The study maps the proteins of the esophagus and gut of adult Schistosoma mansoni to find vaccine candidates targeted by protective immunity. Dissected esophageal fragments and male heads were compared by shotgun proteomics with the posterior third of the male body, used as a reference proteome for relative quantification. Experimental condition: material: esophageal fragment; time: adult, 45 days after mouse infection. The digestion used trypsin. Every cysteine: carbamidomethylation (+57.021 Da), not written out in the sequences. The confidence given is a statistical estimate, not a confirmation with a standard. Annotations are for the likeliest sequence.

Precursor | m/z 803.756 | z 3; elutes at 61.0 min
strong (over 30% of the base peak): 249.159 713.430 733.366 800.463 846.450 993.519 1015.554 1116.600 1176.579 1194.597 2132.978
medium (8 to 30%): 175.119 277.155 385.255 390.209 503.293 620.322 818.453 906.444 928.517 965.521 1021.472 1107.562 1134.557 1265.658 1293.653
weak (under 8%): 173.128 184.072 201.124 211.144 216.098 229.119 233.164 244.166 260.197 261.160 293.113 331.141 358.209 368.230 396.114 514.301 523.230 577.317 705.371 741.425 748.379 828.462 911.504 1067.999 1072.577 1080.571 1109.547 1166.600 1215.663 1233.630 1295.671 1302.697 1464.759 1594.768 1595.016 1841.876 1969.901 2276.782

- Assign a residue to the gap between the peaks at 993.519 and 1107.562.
  The spacing comes out at 114.043. That corresponds to asparagine (N), residue mass 114.043.

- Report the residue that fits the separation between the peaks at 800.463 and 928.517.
  Here the gap is 128.054, a match for glutamine (Q) with its residue mass of 128.059.

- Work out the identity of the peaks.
  175.119 (y1), 390.209 (y3), 503.293 (y4), 713.430 (y6), 800.463 (y7), 928.517 (y8), 1015.554 (y9), 1116.600 (y10), 1215.663 (y11), 1302.697 (y12), 733.366 (b7), 846.450 (b8), 993.519 (b9), 1107.562 (b10), 1194.597 (b11), 1293.653 (b12), 1176.579 (b11-18), 705.371 (a7), 818.453 (a8), 965.521 (a9), 1166.600 (a11), 1265.658 (a12), 173.128 (internal VT-28), 201.124 (internal VT), 211.144 (internal PL), 216.098 (internal SQ)

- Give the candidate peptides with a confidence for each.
  RTLGSSMLFNSVTSQSPLLTNR (very high, 99%)
Looks chimeric with: LFQETGNCNLVIDSAQSMNIR (3+), giving 261.160 (b2), 620.322 (y5), 748.379 (y6), 906.444 (y8), 1021.472 (y9), 1134.557 (y10), 1233.630 (y11)